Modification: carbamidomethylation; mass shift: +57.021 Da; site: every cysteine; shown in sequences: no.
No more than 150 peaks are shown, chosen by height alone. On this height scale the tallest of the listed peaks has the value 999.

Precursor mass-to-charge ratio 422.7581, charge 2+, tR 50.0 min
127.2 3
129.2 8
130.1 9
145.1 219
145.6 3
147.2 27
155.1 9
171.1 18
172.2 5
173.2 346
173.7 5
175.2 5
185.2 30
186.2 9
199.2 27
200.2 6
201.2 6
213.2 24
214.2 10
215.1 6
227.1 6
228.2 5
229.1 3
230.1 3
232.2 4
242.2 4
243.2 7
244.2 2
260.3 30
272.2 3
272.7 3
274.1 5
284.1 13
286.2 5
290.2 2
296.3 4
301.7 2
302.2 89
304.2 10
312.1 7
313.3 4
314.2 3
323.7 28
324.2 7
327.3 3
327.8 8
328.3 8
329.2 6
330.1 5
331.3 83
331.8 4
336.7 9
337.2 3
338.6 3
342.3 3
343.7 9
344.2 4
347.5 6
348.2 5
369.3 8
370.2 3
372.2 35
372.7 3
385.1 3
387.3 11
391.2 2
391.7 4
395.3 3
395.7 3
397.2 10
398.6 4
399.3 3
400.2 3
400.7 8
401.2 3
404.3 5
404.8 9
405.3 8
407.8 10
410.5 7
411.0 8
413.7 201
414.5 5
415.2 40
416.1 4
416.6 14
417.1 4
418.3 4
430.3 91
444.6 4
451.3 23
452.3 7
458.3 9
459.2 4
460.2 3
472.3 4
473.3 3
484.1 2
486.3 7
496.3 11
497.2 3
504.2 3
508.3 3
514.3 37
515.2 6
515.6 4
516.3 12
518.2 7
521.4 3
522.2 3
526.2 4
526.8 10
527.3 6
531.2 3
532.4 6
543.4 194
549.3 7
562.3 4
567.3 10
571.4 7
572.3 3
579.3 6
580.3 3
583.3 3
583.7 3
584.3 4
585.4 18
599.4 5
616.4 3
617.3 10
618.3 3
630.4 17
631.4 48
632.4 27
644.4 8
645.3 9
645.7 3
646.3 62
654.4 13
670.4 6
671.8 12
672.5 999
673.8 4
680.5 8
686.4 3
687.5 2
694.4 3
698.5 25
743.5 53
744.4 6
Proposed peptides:
* TAELVALK, 99%
Error: -5.8 ppm
Explained intensity: 72%
Cleavages seen: 7 of 7
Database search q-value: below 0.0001
Protein's organism: Prymnesium parvum
Neutral mass: 843.502 Da
Residues whose order the peaks leave open: none
Fragment ions:
y6 672.5
b2 173.2
a2 145.1
p-H2O(2+) 413.7
y5 543.4
y4 430.3
b3 302.2
y3 331.3
y7 743.5
b4 415.2
b5 514.3
y7(2+) 372.2
y2 260.3
y1 147.2
b7 698.5
b5+i 515.2
y7+i 744.4
b4+i 416.1

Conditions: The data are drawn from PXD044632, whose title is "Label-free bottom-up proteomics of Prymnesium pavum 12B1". Taxonomy: Prymnesium parvum. The sample: strain: 12B1; material: lyophilized cell pellet; extract: tryptic peptides (urea/SDS lysate). The enzyme used for digestion was trypsin. Fragmentation by CID; spectra measured on Orbitrap Fusion. Low-resolution MS/MS; allow 0.5 m/z on fragment masses.